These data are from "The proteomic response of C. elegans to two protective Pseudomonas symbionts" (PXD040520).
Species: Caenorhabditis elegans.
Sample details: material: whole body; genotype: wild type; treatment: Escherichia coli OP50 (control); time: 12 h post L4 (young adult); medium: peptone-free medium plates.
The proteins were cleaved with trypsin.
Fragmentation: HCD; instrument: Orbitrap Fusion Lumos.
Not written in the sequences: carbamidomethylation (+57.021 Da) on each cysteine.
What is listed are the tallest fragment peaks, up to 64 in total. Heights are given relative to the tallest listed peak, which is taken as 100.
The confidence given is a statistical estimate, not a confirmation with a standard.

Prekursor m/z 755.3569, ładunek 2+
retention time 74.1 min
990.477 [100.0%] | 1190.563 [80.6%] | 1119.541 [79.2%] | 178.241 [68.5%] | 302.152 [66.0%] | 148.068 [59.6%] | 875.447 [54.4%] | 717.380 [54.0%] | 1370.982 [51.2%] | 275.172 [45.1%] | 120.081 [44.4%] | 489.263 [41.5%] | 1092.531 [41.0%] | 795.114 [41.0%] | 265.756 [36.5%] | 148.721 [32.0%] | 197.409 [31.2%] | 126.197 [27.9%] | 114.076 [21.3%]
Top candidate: ATFAEDGTVEVN(deam)GAK
Confidence: 90%
Lower-ranked matches: none
Chemical formula: C64H100N16O26
Matched intensity: 50%
Protein: Glutathione reductase, mitochondrial (gsr-1, Q93379)
Organism: Caenorhabditis elegans
Residues whose order the peaks leave open: A1-F3, A4-E5, G7-T8, V9-E10, V11-N12, G13-K15
Labelled peaks: 990.477 -> y10, 1190.563 -> y12, 302.152 -> b3-H2O, 875.447 -> y9, 717.380 -> y7, 275.172 -> y3, 120.081 -> immonium F, 489.263 -> y5